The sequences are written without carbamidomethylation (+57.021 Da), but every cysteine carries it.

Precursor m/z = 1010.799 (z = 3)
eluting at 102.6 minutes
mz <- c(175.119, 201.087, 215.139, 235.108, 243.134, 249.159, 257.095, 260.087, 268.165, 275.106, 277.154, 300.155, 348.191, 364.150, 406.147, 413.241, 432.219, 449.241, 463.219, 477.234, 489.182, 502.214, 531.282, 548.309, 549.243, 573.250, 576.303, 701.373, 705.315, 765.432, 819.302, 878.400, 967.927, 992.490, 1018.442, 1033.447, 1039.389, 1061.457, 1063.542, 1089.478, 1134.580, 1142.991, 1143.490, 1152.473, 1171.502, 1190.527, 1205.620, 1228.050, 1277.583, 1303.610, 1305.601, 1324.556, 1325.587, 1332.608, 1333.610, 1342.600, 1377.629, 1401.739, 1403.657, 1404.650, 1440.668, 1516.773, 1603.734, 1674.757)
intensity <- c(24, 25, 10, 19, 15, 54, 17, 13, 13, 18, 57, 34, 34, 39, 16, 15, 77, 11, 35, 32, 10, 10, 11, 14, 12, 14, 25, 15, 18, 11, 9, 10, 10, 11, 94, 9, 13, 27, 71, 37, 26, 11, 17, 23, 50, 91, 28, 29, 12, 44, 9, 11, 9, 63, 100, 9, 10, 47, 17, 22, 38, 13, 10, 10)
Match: IYAEVLGYGMSGDAYHITAPSETGDGAER
Probability correct: 99%
Modified residues: none | Bonds covered: 17 of 28 | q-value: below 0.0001 | Organism: Ruegeria pomeroyi | Observed mass: 3029.375 Da | Stretches of unproven order: I1-Y2, G9-D13, P20-E22, T23-D25, G26-E28
Ions assigned: {"175.119": "y1", "432.219": "y4", "705.315": "y7", "1018.442": "y10", "1089.478": "y11", "1190.527": "y12", "1303.610": "y13", "1440.668": "y14", "1603.734": "y15", "1674.757": "y16", "1061.457": "y21^2", "1142.991": "y22^2", "1171.502": "y23^2", "1228.050": "y24^2", "1277.583": "y25^2", "1377.629": "y27^2", "277.154": "b2", "348.191": "b3", "477.234": "b4", "576.303": "b5", "249.159": "a2", "449.241": "a4", "548.309": "a5", "201.087": "int. AE", "215.139": "int. IT", "235.108": "int. YA", "260.087": "int. SGD", "300.155": "int. AEV", "364.150": "int. YAE", "413.241": "int. AEVL", "463.219": "int. YAEV", "1143.490": "y22^2 M+1"}
Probably mixed in: IESGDLAPEDILTDENMR/2 at m/z 1009.47, with b2 243.134, b5 502.214, y4 549.243, y7 878.400, y11 1332.608

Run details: Species listed for the study: Alteromonas macleodii and Ruegeria pomeroyi DSS-3. The protease here was trypsin. For these measurements the instrument was Orbitrap Fusion.